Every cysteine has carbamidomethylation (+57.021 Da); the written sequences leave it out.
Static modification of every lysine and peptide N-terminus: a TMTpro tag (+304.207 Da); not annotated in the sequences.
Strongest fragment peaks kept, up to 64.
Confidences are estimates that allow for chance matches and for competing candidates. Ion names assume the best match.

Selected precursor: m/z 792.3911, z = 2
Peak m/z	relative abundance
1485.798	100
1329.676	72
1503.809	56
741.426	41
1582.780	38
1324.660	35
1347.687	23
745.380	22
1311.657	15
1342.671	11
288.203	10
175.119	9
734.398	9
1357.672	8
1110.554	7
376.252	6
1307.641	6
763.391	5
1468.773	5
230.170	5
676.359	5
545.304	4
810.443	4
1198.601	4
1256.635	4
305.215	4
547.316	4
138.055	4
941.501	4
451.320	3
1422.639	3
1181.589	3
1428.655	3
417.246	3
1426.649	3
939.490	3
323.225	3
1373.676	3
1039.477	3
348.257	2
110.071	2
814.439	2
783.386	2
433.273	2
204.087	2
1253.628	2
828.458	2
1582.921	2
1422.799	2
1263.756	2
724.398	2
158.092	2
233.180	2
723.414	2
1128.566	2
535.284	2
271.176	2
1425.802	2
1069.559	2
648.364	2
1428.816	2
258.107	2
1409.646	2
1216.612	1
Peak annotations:
741.426,y6
745.380,b5-98
288.203,y2
175.119,y1
1110.554,y10-98
376.252,b1
676.359,b4
545.304,y4
810.443,y7-98
1198.601,b9-98
305.215,whole tag
547.316,b3
941.501,b7-98
417.246,y3
939.490,y8-98
1039.477,b7
348.257,a1
783.386,precursor-18^2
433.273,b2
724.398,y6-17
158.092,y1-17
723.414,y6-18
271.176,y2-17
1069.559,b8-98
648.364,a4
ID: AGNES[Phospho]PVQELR (prob. 99%)
Modified residues: phosphorylation on S5
Explained intensity: 25%
Bond coverage: 9 of 10
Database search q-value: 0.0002
Protein: WD repeat-containing protein 44 (Wdr44, Q9R037)
Protein positions: 36-46
Species: Rattus norvegicus

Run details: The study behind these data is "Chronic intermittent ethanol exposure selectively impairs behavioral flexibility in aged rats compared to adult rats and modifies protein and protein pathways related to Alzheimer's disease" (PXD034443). Species sampled: Rattus norvegicus. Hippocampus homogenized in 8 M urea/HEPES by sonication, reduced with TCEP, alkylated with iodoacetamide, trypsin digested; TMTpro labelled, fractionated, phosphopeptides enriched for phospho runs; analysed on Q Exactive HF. Experimental condition: material: hippocampus; time: young adult (8 weeks old at start); tmt mix: ethanol gavage and water gavage rats; fraction: 1. Digestion of the proteins employed trypsin. Acquisition was done on Q Exactive HF.